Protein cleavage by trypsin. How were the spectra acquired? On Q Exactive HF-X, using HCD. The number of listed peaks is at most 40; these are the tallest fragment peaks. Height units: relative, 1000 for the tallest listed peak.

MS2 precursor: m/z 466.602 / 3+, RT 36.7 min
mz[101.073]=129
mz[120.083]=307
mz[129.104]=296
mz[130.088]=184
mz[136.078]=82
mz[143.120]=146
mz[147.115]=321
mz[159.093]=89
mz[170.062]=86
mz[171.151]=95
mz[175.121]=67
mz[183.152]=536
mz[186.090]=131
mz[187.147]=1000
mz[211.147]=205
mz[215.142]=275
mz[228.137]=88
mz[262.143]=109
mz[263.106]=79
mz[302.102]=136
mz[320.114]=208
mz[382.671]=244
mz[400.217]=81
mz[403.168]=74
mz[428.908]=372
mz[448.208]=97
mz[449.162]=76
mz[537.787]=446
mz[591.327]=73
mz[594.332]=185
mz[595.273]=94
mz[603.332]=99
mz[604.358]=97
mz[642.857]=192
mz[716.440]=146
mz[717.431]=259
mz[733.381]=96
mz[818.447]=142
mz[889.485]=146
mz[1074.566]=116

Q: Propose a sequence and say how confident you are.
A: LPIGQATADRIDK
Confidence in the match: very high
Also possible: none in contention

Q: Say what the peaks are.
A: 183.152 is a2 | 537.787 is y10++ | 428.908 is y12+++ | 147.115 is y1 | 129.104 is y1-H2O | 211.147 is b2 | 642.857 is y12++ | 594.332 is y11++ | 130.088 is y1-NH3 | 889.485 is y8 | 818.447 is y7 | 101.073 is Q immonium | 1074.566 is y10 | 262.143 is y2